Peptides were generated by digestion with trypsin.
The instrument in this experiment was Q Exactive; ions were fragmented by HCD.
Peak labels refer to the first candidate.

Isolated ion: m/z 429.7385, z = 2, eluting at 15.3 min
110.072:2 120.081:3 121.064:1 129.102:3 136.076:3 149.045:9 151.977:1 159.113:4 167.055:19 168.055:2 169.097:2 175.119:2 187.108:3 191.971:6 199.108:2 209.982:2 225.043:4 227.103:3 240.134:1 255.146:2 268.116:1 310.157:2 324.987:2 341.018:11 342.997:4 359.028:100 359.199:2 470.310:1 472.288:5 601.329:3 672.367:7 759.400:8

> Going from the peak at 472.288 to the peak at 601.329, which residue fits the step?
A residue mass of 129.043, that of glutamate (E), matches the observed gap of 129.041.

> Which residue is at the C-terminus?
R, that is, arginine.

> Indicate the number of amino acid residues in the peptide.
Length: 8 residues.

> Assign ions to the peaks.
  175.119 y1 +R
  472.288 y4 +LSP
  601.329 y5 +E
  672.367 y6 +A
  759.400 y7 +S
  187.108 b2 +VS
  255.146 y2-NH3
  169.097 b2-H2O
  240.134 b3-H2O
  159.113 a2

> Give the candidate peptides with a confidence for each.
1. VSAELSPR - 99%

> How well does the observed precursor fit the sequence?
A theoretical m/z of 429.7376 puts the error at +2.1 ppm.

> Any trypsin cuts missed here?
It has none.